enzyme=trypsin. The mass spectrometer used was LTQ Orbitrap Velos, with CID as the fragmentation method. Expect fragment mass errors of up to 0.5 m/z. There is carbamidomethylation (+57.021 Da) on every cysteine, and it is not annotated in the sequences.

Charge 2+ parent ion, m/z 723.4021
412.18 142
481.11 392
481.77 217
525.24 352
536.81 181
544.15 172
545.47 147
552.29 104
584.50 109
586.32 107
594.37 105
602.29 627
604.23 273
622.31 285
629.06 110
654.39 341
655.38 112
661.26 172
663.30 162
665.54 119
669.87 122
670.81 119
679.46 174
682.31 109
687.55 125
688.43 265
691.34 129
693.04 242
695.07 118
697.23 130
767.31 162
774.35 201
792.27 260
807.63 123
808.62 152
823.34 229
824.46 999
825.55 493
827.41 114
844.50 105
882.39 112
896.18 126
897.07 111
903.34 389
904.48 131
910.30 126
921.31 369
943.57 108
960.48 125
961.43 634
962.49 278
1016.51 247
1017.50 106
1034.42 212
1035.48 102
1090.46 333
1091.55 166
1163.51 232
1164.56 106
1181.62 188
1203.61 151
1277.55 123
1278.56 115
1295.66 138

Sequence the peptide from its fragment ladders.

With a charge of 2+, the precursor at m/z 723.4021 amounts to 1444.790 Da as a neutral molecule.

y ladder from the C-terminus, baseline water + proton = 19.018:
y 412.18: +393.16 = a gap that this step does not resolve
y 525.24: +113.06 = L/I
y 654.39: +129.15 = E
y 767.31: +112.92 = L/I
y 824.46: +57.15 = G
y 961.43: +136.97 = H
y 1090.46: +129.03 = E
y 1203.61: +113.15 = L/I
From the last y ion to the intact peptide (MH+): 242.19 = a gap that fits E + L/I, or K/Q + N (order open)

b ladder, read from the N-terminal end, beginning with a proton (1.007):
b 622.31: +621.30 = a gap that this step does not resolve
b 792.27: +169.96 = a gap that fits A + V, or G + L/I (order open)
b 921.31: +129.04 = E
b 1034.42: +113.11 = L/I
b 1181.62: +147.20 = F
b 1295.66: +114.04 = N
Delta (MH+ - H2O - last b): 132.13 = a gap that this step does not resolve

Putting the steps together: [242.19 Da]LEHGLELFN[132.13 Da]. This is not a full sequence. Each L may be isoleucine.

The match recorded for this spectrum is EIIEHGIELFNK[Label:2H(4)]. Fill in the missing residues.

242.19: EI, 242.127 by calculation
132.13: K[Label:2H(4)], 132.120 by calculation
The peptide's calculated mass is 1444.786 Da.

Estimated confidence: 99%
Matched peaks:
mz,ion
412.18,y3
481.11,y8 2+
525.24,y4
602.29,y10 2+
604.23,b5-H2O
622.31,b5
654.39,y5
655.38,y5 isotope
661.26,b6-H2O
767.31,y6
774.35,b7-H2O
792.27,b7
824.46,y7
825.55,y7 isotope
903.34,b8-H2O
904.48,b8-H2O isotope
921.31,b8
961.43,y8
962.49,y8 isotope
1016.51,b9-H2O
1017.50,b9-H2O isotope
1034.42,b9
1035.48,b9 isotope
1090.46,y9
1091.55,y9 isotope
1163.51,b10-H2O
1164.56,b10-H2O isotope
1181.62,b10
1203.61,y10
1277.55,b11-H2O
1295.66,b11